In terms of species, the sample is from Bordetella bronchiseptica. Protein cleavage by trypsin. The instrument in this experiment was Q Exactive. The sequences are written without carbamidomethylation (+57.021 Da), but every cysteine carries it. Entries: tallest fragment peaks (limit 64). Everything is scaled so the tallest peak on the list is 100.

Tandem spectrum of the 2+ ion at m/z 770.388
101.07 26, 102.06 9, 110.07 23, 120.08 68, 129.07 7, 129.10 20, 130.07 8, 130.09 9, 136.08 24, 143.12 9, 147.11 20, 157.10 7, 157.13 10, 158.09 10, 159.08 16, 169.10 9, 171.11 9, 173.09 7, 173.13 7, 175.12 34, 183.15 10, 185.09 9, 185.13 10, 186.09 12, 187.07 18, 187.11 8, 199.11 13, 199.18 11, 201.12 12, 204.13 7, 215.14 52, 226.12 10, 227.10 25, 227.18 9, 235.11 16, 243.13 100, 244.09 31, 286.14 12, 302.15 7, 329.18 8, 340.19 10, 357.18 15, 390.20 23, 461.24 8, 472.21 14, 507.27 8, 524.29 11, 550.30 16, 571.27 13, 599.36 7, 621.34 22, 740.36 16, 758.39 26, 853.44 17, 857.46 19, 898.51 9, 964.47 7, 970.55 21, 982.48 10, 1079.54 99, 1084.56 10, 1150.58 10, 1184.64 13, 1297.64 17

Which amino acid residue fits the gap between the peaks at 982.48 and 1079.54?
A gap of 97.06 fits proline (P), residue mass 97.05.

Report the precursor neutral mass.
Neutral mass: 1538.761 Da; formula: (m/z − 1.00728) × 2.

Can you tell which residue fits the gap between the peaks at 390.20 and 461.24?
With a residue mass of 71.04, alanine (A) matches the gap of 71.04.

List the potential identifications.
* IEFAPEISESVYR: confident

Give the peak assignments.
ion	m/z
imm(E)	102.06
imm(F)	120.08
imm(Y)	136.08
y1-NH3	158.09
int(AP)	169.10
int(IS-CO)	173.13
y1	175.12
int(SV)	187.11
int(PE-CO)	199.11
int(IS)	201.12
a2	215.14
int(PE)	227.10
b2	243.13
int(PEI)	340.19
b3	390.20
b4	461.24
y4	524.29
y6	740.36
y7	853.44
y8-H2O	964.47
y8	982.48
y9	1079.54
y10	1150.58
y11	1297.64
Likely interfering peptide: DAGLDVIVHAGAAGFK, charge 2, m/z 770.91; its peaks: y1 147.11, b2 187.07, b3 244.09, b4 357.18, b5 472.21, y6 550.30, b6 571.27, y7 621.34, y8 758.39, y9 857.46, y10 970.55, y12 1184.64